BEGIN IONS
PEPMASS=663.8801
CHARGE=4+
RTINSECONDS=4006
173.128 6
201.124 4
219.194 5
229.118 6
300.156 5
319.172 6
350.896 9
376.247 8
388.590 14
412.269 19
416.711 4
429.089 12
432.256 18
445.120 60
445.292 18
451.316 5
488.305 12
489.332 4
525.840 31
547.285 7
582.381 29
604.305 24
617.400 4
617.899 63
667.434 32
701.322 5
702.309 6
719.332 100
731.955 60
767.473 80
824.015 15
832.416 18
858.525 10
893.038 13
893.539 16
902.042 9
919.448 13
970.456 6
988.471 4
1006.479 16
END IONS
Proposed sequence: [iTRAQ8plex]-AIEK[iTRAQ8plex]LAVEALSSLDGDLSGR (near certain, 99%)
Formula: C101[13C]14H198N30[15N]2O38 | Theoretical neutral mass: 2651.4955 Da | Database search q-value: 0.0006 | Measured neutral mass: 2651.491 Da | Order not fixed by the main ion series: E3-K4, S18-R20
Fragment assignments: 173.13 = int(LS-28); 201.12 = int(LS); 229.12 = int(VE); 300.16 = int(AVE); 319.17 = y3; 376.25 = b1; 416.71 = y8^2+; 432.26 = y4; 489.33 = b2; 525.84 = b4^2+; 547.29 = y5; 582.38 = b5^2+; 604.31 = y6; 617.90 = b6^2+; 667.43 = b7^2+; 701.32 = y7-18; 702.31 = y7-17; 719.33 = y7; 731.96 = b8^2+; 767.47 = b9^2+; 824.02 = b10^2+; 832.42 = y8; 858.53 = b11-18^2+; 902.04 = b12-18^2+; 919.45 = y9; 988.47 = y10-18; 1006.48 = y10

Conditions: Material from Rattus rattus was analysed. Recorded for this sample: material: INS-1E insulinoma cells; strain: INS-1E. Cleavage enzyme: trypsin. Note that the data were acquired on LTQ Orbitrap Velos with HCD fragmentation.